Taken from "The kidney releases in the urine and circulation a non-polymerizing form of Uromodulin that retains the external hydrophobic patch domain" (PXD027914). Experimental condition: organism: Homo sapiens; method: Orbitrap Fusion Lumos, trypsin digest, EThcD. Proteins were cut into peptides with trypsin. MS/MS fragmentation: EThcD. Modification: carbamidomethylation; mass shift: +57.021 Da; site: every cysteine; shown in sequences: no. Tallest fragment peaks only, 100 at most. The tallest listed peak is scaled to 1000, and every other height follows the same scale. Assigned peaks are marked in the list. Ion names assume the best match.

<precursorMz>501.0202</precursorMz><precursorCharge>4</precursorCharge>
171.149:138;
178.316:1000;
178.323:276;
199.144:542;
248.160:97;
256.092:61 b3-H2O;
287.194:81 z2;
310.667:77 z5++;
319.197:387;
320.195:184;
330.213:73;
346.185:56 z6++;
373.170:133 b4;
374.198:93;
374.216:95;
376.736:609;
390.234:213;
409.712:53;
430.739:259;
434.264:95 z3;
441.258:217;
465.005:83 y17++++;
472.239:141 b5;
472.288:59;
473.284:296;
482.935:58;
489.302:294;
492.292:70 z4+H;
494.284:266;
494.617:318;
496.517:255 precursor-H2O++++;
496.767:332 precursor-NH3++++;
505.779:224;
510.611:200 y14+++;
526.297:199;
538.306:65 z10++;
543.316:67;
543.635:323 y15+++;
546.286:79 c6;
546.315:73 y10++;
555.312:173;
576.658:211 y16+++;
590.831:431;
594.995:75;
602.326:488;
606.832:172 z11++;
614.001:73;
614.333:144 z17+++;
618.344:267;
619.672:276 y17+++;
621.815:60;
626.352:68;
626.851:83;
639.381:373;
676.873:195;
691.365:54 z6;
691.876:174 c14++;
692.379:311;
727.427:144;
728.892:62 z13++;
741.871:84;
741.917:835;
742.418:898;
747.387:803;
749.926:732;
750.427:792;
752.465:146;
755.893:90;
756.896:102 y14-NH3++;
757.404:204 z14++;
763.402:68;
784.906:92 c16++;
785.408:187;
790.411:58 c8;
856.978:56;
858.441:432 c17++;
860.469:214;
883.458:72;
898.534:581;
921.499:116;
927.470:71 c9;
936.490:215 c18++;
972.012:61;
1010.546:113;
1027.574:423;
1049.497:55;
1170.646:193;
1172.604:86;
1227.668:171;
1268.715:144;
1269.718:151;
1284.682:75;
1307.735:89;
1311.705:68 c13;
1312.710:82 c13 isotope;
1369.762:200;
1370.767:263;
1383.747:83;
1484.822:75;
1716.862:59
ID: GSEVVGMIHTLLGAEGFRK (prob. 50%); else GSEVVGMLHTLLGAEGFRK (prob. 50%)
Probable second peptide in the scan: VVGGAAALLEEVAATK (3+, m/z 500.29): 199.144 b2, 248.160 y2, 319.197 y3, 390.234 y4, 489.302 y5, 526.297 b7, 618.344 y6, 639.381 b8, 747.387 y7, 752.465 b9, 860.469 y8, 1010.546 b11